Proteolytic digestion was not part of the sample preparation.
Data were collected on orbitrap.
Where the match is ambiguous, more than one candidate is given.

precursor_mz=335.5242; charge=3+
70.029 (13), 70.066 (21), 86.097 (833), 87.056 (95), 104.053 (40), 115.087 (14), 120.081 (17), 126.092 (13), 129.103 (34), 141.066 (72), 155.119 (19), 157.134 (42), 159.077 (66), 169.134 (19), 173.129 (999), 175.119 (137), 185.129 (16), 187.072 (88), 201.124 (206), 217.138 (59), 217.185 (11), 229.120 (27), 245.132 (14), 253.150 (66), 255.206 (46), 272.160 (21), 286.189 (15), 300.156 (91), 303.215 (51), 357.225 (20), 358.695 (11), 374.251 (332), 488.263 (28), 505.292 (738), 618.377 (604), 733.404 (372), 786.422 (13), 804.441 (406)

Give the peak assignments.
175.119 -> y1 +R, 303.215 -> y2 +K, 374.251 -> y3 +A, 505.292 -> y4 +M, 253.150 -> y4^2, 618.377 -> y5 +I, 733.404 -> y6 +D, 804.441 -> y7 +A, 201.124 -> b2 +SL, 272.160 -> b3 +A, 286.189 -> y2-17, 357.225 -> y3-17, 488.263 -> y4-17, 358.695 -> y6-17^2, 173.129 -> a2, 157.134 -> int(LA-28), 159.077 -> int(AD-28), 185.129 -> int(LA), 187.072 -> int(AD), 217.138 -> int(IM-28), 229.120 -> int(DI), 245.132 -> int(IM), 300.156 -> int(LAD), 86.097 -> imm L/I, 104.053 -> imm M

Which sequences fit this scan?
{"SLADIMAKR": "99%"}